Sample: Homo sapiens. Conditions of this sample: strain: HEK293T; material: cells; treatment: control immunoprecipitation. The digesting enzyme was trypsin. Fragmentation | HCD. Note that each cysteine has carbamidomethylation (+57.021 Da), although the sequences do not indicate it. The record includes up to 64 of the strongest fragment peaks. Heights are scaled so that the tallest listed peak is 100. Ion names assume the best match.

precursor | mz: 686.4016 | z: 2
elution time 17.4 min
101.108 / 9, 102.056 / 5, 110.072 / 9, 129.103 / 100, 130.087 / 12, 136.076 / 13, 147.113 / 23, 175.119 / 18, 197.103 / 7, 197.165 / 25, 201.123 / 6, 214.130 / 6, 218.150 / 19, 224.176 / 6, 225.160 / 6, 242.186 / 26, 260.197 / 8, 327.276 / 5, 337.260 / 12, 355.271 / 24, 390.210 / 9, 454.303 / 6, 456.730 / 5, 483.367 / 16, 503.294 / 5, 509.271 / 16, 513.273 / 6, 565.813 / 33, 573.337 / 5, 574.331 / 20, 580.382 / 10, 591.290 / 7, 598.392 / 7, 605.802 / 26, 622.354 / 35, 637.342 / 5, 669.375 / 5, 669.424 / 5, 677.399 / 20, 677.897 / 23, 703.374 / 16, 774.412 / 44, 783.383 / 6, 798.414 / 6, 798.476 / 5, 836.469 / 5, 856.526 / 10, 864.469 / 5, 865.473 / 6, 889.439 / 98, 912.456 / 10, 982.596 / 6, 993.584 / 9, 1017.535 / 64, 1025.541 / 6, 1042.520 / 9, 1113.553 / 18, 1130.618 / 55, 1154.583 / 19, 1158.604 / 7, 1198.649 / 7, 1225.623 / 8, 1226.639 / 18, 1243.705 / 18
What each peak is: y1 175.119 | y3 390.210 | y4 503.294 | y5 574.331 | y6 703.374 | y7 774.412 | y8 889.439 | y9 1017.535 | y9(2+) 509.271 | y10 1130.618 | y10(2+) 565.813 | y11 1243.705 | y11(2+) 622.354 | b2 242.186 | b3 355.271 | b4 483.367 | b5 598.392 | b6 669.424 | b7 798.476 | b9 982.596 | b2-H2O 224.176 | b2-NH3 225.160 | b3-H2O 337.260 | b5-H2O 580.382 | a1 101.108 | a3 327.276 | p-H2O(2+) 677.399 | int. LS 201.123 | imm. E 102.056 | p-H2O(2+) iso1 677.897
Suggested sequence: KLLKDAEALSQR - 0.99
Mods: none
Elemental formula: C59H106N18O19
Monoisotopic mass: 1370.7882 Da
Intensity explained: 59%
Protein's organism: Homo sapiens